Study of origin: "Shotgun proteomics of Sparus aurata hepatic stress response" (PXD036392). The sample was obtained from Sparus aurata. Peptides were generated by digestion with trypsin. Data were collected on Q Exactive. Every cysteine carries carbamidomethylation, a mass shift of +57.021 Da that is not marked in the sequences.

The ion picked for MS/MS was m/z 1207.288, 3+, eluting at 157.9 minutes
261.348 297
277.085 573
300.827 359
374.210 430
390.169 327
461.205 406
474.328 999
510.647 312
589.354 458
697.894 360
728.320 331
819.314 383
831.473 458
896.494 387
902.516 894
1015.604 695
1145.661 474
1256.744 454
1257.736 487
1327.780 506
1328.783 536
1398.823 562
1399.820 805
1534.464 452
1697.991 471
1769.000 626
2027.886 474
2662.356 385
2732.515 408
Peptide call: LLM(ox)EADDATFEDTVHAFVSLAAIQIAEIDLLTK, probable
Modifications: oxidation on M3
Chemical formula: C162H259N37O54S
Share of listed intensity explained: 60%
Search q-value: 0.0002
Protein match: Fatty acid synthase (FASN, A0A671VFH0)
Position in protein: 537-569
Measured neutral mass: 3618.842 Da
Stretches of unproven order: L1-M3, E4-F17, V18-L20, I23-Q24, E27-I28, L30-K33
Fragment ions:
261.348 297 ?
277.085 573 M(ox)E internal
300.827 359 ?
374.210 430 b3
390.169 327 LM(ox)E internal
461.205 406 LM(ox)EA internal
474.328 999 y4
510.647 312 ?
589.354 458 y5
697.894 360 ?
728.320 331 ?
819.314 383 ?
831.473 458 y7
896.494 387 ?
902.516 894 y8
1015.604 695 y9
1145.661 474 ?
1256.744 454 y11
1257.736 487 ?
1327.780 506 y12
1328.783 536 y12 13C
1398.823 562 y13
1399.820 805 y13 13C
1534.464 452 ?
1697.991 471 y16
1769.000 626 ?
2027.886 474 ?
2662.356 385 ?
2732.515 408 ?